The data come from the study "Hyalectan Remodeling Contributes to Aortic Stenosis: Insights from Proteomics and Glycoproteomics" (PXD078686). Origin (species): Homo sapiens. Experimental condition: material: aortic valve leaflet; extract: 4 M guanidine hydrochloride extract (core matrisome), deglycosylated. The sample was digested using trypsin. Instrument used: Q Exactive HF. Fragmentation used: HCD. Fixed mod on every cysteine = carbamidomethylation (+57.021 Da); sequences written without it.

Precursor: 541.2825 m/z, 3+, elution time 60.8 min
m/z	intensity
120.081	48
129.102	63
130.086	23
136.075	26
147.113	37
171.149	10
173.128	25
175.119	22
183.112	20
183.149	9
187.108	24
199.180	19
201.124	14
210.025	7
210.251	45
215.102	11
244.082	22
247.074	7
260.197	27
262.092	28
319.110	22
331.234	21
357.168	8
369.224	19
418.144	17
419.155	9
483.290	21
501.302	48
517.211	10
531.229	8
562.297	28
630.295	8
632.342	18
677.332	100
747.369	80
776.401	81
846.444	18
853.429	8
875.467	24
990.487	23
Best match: VTNGAFTGEISPGMIK
How sure: 0.75
Close rivals: something else (0.25)
Precursor neutral mass: 1620.826 Da
Fragment ions: F immonium 120.081 | y1-H2O 129.102 | y1-NH3 130.086 | y1 147.113 | a2 173.128 | b2-H2O 183.112 | b2 201.124 | y2 260.197 | y6 632.342 | b10 990.487